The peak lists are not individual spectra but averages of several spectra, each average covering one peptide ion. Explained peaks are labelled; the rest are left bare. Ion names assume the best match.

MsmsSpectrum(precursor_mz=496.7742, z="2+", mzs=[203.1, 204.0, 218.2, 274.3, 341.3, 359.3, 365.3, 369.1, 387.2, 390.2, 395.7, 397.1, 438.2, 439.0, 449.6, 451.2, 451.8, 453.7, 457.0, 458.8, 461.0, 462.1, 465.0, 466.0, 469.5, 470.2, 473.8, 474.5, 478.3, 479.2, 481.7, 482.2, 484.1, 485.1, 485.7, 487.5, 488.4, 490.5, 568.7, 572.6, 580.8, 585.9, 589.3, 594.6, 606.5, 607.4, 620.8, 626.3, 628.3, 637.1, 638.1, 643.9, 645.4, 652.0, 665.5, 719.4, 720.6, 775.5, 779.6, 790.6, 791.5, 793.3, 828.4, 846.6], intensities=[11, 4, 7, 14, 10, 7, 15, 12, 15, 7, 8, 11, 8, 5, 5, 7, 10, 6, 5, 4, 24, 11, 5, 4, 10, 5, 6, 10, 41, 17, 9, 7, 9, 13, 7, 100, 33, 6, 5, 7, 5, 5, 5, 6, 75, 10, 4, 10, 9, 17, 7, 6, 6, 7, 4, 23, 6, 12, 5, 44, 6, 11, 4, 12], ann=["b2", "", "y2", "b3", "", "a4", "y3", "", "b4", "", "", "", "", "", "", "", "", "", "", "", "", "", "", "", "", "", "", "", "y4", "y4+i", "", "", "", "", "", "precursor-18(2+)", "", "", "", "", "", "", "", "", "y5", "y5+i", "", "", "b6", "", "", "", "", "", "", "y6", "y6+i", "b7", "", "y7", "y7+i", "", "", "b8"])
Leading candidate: SDAIQLFAK
Match probability: 0.99
Could also be: none
Modified residues: none | Monoisotopic mass: 991.5338 Da | Protein match: Uncharacterized acyltransferase C1851.02 (SPAC1851.02, Q9US20) | Protein positions: 156-164 | Taxon: Schizosaccharomyces pombe

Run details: Species: Schizosaccharomyces pombe. Fragmentation by CID. Fragments were measured at unit resolution, so match them within 0.5 m/z.